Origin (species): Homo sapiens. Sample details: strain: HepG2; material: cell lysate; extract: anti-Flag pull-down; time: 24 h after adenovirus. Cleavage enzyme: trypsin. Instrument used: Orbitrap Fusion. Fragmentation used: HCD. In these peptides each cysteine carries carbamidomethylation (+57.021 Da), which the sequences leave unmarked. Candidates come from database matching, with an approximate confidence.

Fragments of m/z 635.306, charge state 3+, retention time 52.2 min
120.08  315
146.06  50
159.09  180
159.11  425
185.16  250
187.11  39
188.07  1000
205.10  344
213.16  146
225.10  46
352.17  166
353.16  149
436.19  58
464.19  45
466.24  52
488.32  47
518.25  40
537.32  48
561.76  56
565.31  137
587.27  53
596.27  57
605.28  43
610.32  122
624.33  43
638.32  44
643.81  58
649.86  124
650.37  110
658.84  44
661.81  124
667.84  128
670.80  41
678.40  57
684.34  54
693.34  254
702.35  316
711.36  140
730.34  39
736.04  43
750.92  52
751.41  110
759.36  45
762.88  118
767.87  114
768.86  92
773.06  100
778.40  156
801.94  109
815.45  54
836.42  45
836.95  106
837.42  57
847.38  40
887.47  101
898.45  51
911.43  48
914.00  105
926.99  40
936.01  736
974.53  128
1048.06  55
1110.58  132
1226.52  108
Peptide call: VLTNHIHTGHHSSMFW
Estimated confidence: 99%
Mods: none
Molecular formula: C86H122N26O22S
Matched intensity: 35%
Cleavages seen: 10 of 15
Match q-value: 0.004
Protein: Protein arginine N-methyltransferase 5 (PRMT5, O14744)
Peak labels:
- 120.08: Imm-F
- 159.09: Imm-W
- 185.16: a2
- 205.10: y1
- 213.16: b2
- 352.17: y2
- 353.16: int TNH
- 466.24: int LTNH
- 565.31: b5
- 624.33: b11^2
- 658.84: b12-H2O^2
- 667.84: b12^2
- 678.40: b6
- 702.35: b13-H2O^2
- 711.36: b13^2
- 767.87: b14-H2O^2
- 815.45: b7
- 1110.58: b10
- 1226.52: y10